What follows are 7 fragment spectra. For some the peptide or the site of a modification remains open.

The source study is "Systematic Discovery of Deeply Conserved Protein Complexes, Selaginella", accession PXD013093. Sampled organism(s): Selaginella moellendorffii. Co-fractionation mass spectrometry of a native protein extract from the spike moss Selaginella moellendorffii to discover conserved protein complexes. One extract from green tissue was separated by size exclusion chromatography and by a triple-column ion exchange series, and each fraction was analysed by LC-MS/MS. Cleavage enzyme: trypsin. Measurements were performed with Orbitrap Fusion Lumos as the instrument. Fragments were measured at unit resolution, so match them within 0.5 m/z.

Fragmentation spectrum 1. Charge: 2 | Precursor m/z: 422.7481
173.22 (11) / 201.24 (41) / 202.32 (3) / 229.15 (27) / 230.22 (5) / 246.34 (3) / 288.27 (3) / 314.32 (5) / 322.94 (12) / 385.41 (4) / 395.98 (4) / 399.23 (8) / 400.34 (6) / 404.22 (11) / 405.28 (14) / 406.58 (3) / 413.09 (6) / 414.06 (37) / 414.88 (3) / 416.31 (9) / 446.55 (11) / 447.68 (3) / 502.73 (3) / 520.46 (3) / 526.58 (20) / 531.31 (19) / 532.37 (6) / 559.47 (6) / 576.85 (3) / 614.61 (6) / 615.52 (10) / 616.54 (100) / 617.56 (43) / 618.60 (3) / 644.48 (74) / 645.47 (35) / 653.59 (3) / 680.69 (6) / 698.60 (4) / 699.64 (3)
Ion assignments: {"288.27": "y2", "531.31": "y4", "644.48": "y5", "322.94": "y5^2", "201.24": "b2", "314.32": "b3", "399.23": "y3-18", "173.22": "a2", "414.06": "precursor-18^2", "532.37": "y4+i", "645.47": "y5+i"}
Top hit: SLLNELR (0.45) or ISIDQLR (0.05) or none of these (0.50)
Different peptides fit this precursor.

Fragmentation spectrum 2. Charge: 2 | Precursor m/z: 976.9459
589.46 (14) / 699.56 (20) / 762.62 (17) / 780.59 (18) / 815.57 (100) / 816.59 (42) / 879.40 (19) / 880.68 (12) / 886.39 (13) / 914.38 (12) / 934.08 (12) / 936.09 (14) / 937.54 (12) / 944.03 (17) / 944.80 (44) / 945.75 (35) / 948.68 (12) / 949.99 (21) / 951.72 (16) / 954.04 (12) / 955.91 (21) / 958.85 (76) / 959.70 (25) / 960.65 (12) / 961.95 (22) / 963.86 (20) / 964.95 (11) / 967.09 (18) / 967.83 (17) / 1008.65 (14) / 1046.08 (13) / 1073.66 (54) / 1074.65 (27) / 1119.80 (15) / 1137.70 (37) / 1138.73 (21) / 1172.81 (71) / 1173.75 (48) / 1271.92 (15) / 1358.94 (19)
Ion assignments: none made
Top hit: unassigned

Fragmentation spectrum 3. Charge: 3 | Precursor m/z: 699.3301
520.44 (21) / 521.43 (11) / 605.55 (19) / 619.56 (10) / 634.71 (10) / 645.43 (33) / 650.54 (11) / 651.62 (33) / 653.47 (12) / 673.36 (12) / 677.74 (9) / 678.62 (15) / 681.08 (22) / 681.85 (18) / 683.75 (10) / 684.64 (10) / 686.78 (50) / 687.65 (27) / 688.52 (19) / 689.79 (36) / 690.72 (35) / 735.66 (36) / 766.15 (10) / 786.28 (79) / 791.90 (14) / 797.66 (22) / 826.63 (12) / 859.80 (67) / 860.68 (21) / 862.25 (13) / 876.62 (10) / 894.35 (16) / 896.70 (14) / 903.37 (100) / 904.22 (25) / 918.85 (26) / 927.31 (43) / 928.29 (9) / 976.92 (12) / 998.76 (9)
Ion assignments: {"735.66": "y13^2", "786.28": "y14^2", "859.80": "y15^2", "903.37": "y16^2", "976.92": "y17^2", "651.62": "y17^3", "918.85": "b17^2"}
Top hit: SGFSFTGDTFIHEDGTHLK (0.80) or none of these (0.20)

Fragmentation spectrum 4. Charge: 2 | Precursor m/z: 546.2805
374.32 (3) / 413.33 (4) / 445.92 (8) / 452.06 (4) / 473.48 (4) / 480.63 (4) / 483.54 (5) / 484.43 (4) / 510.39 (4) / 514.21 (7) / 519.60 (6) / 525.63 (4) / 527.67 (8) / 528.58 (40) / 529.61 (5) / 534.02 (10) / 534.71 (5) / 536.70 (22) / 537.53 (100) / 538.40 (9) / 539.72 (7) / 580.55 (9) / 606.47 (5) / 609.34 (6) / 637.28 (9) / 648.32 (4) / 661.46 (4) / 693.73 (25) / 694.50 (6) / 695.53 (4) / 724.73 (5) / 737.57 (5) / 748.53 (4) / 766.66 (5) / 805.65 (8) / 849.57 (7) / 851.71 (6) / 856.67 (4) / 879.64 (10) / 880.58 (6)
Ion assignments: none made
Top hit: no reliable match

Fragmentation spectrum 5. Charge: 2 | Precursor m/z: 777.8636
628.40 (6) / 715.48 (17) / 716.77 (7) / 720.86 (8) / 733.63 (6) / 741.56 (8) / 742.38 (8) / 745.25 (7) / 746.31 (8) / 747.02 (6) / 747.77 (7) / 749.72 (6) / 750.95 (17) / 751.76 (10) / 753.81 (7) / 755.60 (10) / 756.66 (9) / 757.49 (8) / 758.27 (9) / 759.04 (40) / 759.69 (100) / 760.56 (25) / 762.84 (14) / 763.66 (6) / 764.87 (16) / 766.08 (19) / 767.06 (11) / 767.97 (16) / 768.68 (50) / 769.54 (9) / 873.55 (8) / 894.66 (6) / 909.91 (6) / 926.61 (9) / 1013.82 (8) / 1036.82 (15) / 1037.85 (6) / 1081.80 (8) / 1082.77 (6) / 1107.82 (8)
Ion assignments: {"715.48": "y6", "873.55": "y8", "1036.82": "y9", "1107.82": "y10", "749.72": "y14^2", "768.68": "precursor-18^2", "1037.85": "y9+i"}
Top hit: GSGFVAYSAPEEANR (0.60) or none of these (0.40)

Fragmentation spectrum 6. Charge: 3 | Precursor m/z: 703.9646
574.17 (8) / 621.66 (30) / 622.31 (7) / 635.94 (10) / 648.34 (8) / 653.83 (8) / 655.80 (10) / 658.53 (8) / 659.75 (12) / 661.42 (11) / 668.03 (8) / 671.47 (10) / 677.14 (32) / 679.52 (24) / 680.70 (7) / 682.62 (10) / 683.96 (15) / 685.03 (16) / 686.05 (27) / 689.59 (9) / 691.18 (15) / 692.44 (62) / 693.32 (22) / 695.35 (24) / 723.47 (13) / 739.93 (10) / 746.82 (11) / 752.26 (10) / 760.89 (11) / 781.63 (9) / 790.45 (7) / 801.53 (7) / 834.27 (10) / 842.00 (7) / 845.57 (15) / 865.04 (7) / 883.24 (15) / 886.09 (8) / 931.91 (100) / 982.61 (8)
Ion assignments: none made
Top hit: unknown

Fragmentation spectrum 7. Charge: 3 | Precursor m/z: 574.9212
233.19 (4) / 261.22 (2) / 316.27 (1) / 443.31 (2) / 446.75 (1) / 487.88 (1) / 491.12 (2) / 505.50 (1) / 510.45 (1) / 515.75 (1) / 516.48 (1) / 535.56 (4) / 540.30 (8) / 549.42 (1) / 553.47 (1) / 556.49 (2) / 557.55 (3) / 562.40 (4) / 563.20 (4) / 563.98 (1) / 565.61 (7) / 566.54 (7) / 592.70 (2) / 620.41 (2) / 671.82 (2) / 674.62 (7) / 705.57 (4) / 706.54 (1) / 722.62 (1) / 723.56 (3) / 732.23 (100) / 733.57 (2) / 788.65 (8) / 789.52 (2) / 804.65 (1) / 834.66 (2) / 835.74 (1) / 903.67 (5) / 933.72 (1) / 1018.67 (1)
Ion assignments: {"535.56": "y9^2", "592.70": "y10^2", "674.62": "y11^2", "732.23": "y12^2", "261.22": "b2", "233.19": "a2"}
Top hit: FIDYDSNFSDDEKK (0.85) or none of these (0.15)
Error: -0.2 ppm